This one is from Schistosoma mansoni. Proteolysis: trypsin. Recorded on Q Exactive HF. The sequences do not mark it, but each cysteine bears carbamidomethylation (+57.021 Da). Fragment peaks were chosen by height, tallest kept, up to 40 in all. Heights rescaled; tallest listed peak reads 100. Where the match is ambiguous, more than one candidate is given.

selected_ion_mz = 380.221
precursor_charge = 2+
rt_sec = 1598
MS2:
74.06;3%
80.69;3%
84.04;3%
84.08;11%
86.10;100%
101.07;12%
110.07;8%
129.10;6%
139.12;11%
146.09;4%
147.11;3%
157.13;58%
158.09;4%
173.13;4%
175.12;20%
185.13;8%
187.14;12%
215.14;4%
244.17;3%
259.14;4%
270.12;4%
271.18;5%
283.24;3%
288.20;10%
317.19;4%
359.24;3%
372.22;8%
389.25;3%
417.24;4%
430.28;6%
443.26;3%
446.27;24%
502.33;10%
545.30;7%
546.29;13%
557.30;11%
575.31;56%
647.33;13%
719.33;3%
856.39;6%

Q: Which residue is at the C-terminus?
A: Arginine [R].

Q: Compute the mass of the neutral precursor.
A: A neutral mass of 758.427 Da follows from (m/z − 1.00728) × 2.

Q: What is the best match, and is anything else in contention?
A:
* AIESAIR (0.98)

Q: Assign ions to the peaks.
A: imm(E-H2O) = 84.04 | imm(L/I) = 86.10 | a2 = 157.13 | y1-NH3 = 158.09 | y1 = 175.12 | b2 = 185.13 | y2-NH3 = 271.18 | y2 = 288.20 | y3 = 359.24 | y4 = 446.27 | y5-H2O = 557.30 | y5 = 575.31